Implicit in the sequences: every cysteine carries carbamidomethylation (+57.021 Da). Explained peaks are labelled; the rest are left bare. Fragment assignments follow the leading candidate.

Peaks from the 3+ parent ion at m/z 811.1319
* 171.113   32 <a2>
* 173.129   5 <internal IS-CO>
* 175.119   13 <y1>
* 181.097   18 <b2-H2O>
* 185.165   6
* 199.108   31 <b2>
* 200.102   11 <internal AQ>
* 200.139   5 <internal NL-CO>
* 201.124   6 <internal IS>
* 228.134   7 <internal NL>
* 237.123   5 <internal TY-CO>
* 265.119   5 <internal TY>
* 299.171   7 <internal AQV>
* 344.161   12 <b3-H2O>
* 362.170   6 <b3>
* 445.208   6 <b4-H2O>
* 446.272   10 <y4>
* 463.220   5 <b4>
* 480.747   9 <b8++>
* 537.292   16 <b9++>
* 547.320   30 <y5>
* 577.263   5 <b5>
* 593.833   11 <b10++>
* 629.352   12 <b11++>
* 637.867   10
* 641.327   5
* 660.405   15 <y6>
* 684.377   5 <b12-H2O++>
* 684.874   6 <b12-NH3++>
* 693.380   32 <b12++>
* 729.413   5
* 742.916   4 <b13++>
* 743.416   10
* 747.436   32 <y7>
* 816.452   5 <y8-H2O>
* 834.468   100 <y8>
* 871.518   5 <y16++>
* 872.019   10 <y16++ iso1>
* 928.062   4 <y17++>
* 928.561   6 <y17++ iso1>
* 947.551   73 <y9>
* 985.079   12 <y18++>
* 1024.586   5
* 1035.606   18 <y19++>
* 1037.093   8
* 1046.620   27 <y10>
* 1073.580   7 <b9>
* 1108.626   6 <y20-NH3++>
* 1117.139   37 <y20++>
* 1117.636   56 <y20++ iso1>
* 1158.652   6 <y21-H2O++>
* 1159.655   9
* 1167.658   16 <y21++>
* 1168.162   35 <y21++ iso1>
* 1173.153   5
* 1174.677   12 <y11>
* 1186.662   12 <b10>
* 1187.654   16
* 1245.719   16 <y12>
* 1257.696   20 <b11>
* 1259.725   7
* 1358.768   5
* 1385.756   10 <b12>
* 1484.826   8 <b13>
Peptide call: PTYTNLNRLIAQVISSITASLR (0.99)
Modified residues: none
Mass error: +5.9 ppm
Share of listed intensity explained: 91%
Measured neutral mass: 2430.374 Da

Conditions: Digestion of the proteins employed trypsin. Instrument = Q Exactive; fragmentation = HCD.